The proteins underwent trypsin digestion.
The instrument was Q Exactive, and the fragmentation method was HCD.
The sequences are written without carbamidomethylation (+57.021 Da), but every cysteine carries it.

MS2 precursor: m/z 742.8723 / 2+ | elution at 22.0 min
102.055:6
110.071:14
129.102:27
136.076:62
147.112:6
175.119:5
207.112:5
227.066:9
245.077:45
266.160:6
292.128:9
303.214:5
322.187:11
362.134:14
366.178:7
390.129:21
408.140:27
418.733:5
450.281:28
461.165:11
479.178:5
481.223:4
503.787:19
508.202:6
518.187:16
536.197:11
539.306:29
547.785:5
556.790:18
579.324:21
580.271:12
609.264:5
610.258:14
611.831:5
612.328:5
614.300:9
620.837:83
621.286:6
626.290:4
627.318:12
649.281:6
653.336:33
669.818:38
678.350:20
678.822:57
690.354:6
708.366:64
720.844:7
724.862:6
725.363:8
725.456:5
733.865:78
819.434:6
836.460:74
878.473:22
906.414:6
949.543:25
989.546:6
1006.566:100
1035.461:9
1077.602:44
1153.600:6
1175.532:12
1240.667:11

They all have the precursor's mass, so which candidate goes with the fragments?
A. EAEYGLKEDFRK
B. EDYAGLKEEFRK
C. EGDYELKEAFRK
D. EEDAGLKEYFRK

Candidate B. Matched b and y ion counts: 6 for A, 23 for B, 6 for C and 6 for D.

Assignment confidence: near certain, 99%
Ions assigned: 102.055 a1, 129.102 y1-H2O, 136.076 Imm-Y, 147.112 y1, 227.066 b2-H2O, 245.077 b2, 292.128 internal YAG, 303.214 y2, 390.129 b3-H2O, 408.140 b3, 418.733 y6^2, 450.281 y3, 461.165 b4-H2O, 479.178 b4, 503.787 y8^2, 508.202 a5, 518.187 b5-H2O, 536.197 b5, 539.306 y9^2, 579.324 y4, 611.831 y10-H2O^2, 612.328 y10-NH3^2, 620.837 y10^2, 621.286 a6, 649.281 b6, 669.818 b11^2, 678.350 y11^2, 690.354 y5-H2O, 708.366 y5, 733.865 p-H2O^2, 819.434 y6-NH3, 836.460 y6, 906.414 b8, 949.543 y7, 989.546 y8-NH3, 1006.566 y8, 1035.461 b9, 1077.602 y9, 1240.667 y10